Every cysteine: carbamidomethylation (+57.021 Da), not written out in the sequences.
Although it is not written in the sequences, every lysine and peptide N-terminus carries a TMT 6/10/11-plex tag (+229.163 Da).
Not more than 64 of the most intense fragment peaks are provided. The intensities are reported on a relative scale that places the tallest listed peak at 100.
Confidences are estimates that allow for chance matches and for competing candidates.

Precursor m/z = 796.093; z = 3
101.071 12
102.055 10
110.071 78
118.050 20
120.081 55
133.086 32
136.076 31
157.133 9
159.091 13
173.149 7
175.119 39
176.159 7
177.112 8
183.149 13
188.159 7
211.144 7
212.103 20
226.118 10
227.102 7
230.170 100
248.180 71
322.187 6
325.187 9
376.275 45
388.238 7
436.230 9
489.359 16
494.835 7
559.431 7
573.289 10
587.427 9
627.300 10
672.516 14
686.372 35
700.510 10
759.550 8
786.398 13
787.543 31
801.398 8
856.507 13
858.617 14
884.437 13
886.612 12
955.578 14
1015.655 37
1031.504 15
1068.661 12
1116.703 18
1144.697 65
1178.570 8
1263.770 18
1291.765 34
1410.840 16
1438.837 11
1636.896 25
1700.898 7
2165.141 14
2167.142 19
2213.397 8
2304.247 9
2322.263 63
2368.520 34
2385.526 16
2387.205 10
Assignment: KLSVEEFFM[+15.9949]DLHNFR
Estimated confidence: 99%
Chemical formula: C104[13C]8H170N24[15N]2O29S
Calculated monoisotopic mass: 2385.2557 Da
Explained intensity: 55%
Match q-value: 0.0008
Organism: Homo sapiens
Neutral mass: 2385.257 Da
Residues whose order the peaks leave open: none
Peaks accounted for: intact tag (230.170) | Imm-H (110.071) | b6 (1144.697) | Imm-F (120.081) | y1 (175.119) | b5 (1015.655) | y5 (686.372) | b7 (1291.765) | b3 (787.543) | b10-CH4SO (1636.896) | a6 (1116.703) | a7 (1263.770) | a8 (1410.840) | y8-CH4SO (1031.504) | a4 (858.617) | a2 (672.516) | y7-CH4SO (884.437) | b4 (886.612) | b8 (1438.837) | Imm-E (102.055) | b2 (700.510) | y4 (573.289) | b1 (587.427) | y3 (436.230) | a3 (759.550) | y6 (801.398) | y9-CH4SO (1178.570) | a1 (559.431) | b10 (1700.898) | y2 (322.187)

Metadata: The sample was prepared from Homo sapiens. Conditions of this sample: material: esophageal biopsy; multiplexed: Barrett's esophagus, paired adjacent normal and non-Barrett's control biopsies. Proteins were cut into peptides with trypsin. Instrument used: Q Exactive HF-X. Charge deconvolution was applied to those fragments whose charge was readable.